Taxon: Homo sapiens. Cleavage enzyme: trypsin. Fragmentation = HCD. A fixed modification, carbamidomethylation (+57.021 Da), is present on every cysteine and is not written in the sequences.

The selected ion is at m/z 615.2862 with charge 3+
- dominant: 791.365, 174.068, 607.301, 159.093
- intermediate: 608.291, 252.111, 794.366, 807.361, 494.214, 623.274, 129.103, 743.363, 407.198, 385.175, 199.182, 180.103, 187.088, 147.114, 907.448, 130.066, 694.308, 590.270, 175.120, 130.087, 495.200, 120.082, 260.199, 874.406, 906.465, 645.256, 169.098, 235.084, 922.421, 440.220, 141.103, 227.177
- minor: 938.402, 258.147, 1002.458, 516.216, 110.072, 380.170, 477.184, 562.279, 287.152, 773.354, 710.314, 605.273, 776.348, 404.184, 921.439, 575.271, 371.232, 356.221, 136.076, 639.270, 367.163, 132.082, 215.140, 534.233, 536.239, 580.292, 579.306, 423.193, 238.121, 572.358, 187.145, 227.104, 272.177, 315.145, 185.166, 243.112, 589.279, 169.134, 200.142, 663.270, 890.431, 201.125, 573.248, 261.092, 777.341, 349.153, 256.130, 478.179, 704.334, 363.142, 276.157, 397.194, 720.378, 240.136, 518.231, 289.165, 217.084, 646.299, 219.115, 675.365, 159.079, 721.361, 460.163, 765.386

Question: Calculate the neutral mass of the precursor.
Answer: 1842.837 Da, i.e. (m/z − 1.00728) × 3.

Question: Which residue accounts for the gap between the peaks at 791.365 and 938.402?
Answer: The gap amounts to 147.037; the matching residue is methionine (M) with oxidation at residue mass 147.035.

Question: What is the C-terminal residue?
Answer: K (lysine).

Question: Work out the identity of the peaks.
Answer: immonium H = 110.072; y1-H2O = 129.103; y2-NH3 2+ = 130.066; y1-NH3 = 130.087; int. PA-CO = 141.103; y1 = 147.114; int. AS = 159.079; immonium W = 159.093; int. PA = 169.098; int. SE = 217.084; b2-NH3 = 235.084; int. PAS-H2O = 238.121; int. QN = 243.112; b2 = 252.111; int. PAS = 256.130; y2-H2O = 258.147; int. EM = 261.092; y2 = 276.157; b3-NH3 = 363.142; b3 = 380.170; int. PASE = 385.175; b6 2+ = 397.194; y3 = 407.198; b4-NH3 = 477.184; b4 = 494.214; int. PASEM = 516.216; y4-H2O = 518.231; y4 = 536.239; a5 = 579.306; b5-NH3 = 590.270; b5 = 607.301; y5 = 623.274; int. PASEME = 645.256; b11-NH3 2+ = 646.299; y6 = 694.308; y7-H2O = 773.354; b6-NH3 = 776.348; y7 = 791.365; y8-CH4SO = 874.406; b7 = 906.465; y8 = 938.402

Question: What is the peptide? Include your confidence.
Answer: NHQNIWLM[+15.9949]PASEMEK (confidence 90%)

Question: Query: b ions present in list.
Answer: b2, b3, b4, b5, b6 and b7.

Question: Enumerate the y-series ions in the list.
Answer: y1, y2, y3, y4, y5, y6, y7 and y8.